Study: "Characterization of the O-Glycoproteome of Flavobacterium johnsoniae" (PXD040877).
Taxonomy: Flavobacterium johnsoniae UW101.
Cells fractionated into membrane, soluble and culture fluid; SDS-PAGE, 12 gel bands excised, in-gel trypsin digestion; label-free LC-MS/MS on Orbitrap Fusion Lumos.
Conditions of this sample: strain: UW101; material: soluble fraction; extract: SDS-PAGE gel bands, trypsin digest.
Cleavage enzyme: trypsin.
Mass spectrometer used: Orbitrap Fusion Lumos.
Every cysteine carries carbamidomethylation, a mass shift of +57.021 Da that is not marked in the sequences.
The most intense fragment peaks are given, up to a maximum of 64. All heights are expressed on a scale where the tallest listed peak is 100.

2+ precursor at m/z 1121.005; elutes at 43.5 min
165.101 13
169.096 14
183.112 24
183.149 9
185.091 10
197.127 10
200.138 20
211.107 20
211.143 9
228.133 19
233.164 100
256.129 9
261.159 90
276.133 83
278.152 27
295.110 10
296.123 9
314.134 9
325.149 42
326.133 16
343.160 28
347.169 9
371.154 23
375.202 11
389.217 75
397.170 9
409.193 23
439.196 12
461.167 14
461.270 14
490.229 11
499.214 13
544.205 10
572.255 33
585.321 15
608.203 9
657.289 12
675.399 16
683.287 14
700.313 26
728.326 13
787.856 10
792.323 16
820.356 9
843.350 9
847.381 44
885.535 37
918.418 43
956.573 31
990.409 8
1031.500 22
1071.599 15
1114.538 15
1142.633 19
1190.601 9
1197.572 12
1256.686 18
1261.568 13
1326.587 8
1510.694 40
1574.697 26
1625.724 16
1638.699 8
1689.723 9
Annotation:
- a2, 233.16
- b2, 261.16
- b3, 389.22
- y6, 847.38
- y7, 918.42
- y4, 572.26
- int(QVD), 343.16
- y2, 278.15
- y13-CH4SO, 1574.70
- y5, 700.31
- y3, 409.19
- y8, 1031.50
- y9-CH4SO, 1114.54
- int(PSEM[Oxidation]), 461.17
- y5-NH3, 683.29
- y10-CH4SO, 1261.57
- int(FQY), 439.20
- int(FQV), 375.20
- int(FQVD), 490.23
- int(PSE-H2O), 296.12
- y14-CH4SO, 1689.72
- int(PSE), 314.13
- int(PSEM[Oxidation]M[Oxidation]), 608.20
- int(AFQ), 347.17
- y13, 1638.70
Interpretation: IFQVDPSEM[Oxidation]M[Oxidation]LAFQYMMK, probability 99%
Elemental formula: C100H153N21O29S4
Share of listed intensity explained: 50%
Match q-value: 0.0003
Protein match: Acyl-(Acyl-carrier-protein) desaturase (Fjoh_0968, A5FLC3)
Protein positions: 213-230
Protein's organism: Flavobacterium johnsoniae
Stretches of unproven order: I1-F2, V4-D5, P6-M10, M17-K18
Another precursor seems to contribute: FLLPASDQLNADAPITLNSLK [z=2] - y4 461.27, y6 675.40, y8 885.54, y9 956.57, y10 1071.60, y11 1142.63, y12 1256.69